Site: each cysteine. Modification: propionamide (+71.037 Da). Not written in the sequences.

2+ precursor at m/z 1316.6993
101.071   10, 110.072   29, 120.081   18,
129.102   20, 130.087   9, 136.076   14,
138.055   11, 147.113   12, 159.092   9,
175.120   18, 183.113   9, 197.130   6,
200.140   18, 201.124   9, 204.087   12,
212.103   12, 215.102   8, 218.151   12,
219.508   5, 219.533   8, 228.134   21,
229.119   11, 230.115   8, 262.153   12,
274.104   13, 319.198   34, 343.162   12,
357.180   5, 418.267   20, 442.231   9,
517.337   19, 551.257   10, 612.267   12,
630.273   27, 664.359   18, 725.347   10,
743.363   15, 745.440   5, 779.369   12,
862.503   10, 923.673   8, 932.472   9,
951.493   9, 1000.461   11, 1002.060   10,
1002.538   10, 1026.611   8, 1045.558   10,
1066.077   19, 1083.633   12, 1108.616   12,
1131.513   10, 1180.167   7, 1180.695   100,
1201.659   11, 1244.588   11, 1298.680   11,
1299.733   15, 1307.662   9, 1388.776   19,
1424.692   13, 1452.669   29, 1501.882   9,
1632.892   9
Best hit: ASDLDGALQEMLAHPGPALLDVVTAK, probability 0.90
Molecular formula: C115H190N30O38S
Calculated mass: 2631.3578 Da
Explained intensity: 65%
Neutral mass: 2631.384 Da
Order taken from the database: A1-D3, L4-D5, G6-A7, Q9-E10, A13-H14, P17-L19, L20-D21
Assignments: 101.071: imm Q, 110.072: imm H, 129.102: y1-H2O, 130.087: y1-NH3, 147.113: y1, 200.140: y2-H2O, 201.124: y2-NH3, 215.102: internal-DV, 218.151: y2, 229.119: internal-DL, 274.104: b3, 319.198: y3, 357.180: internal-LDGA, 418.267: y4, 442.231: internal-ALQE, 517.337: y5, 612.267: b7-H2O, 630.273: b7, 725.347: b8-H2O, 743.363: b8, 745.440: y7, 1000.461: b10, 1002.060: y19²⁺, 1026.611: y10, 1066.077: y21²⁺, 1083.633: y11, 1131.513: b11, 1180.695: y12, 1244.588: b12, 1299.733: y13-H2O, 1307.662: precursor-H2O²⁺, 1388.776: y14, 1424.692: a14, 1452.669: b14, 1501.882: y15, 1632.892: y16

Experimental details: Proteins were digested with trypsin. The mass spectrometer was Q Exactive.